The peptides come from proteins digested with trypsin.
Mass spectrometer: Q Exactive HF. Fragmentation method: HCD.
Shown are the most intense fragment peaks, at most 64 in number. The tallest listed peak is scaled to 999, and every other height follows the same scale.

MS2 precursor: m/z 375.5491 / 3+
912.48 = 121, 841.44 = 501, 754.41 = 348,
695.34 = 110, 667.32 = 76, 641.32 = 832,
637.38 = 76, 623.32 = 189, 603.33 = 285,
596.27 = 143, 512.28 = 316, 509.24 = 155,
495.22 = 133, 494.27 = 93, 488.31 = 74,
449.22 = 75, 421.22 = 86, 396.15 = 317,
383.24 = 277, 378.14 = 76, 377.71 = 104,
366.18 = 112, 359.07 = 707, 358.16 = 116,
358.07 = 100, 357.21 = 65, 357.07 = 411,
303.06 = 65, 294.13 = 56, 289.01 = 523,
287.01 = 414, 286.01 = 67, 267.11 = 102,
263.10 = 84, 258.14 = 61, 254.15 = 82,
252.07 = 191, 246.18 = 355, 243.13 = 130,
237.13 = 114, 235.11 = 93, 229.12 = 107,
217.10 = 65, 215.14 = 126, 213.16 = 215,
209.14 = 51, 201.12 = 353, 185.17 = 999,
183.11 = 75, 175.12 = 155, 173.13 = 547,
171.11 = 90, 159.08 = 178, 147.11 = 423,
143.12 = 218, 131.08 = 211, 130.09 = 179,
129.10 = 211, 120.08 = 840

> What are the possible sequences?
  LVASLEEHVK	0.99

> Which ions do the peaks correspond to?
147.11 y1, 246.18 y2, 383.24 y3, 512.28 y4, 641.32 y5, 754.41 y6, 377.71 y6 2+, 841.44 y7, 421.22 y7 2+, 912.48 y8, 213.16 b2, 129.10 y1-H2O, 130.09 y1-NH3, 494.27 y4-H2O, 623.32 y5-H2O, 185.17 a2, 258.14 internal VAS, 366.18 internal EHV, 378.14 internal EEH-H2O, 396.15 internal EEH, 495.22 internal EEHV, 509.24 internal LEEH

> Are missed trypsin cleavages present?
Missed sites: 0.

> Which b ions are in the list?
b2.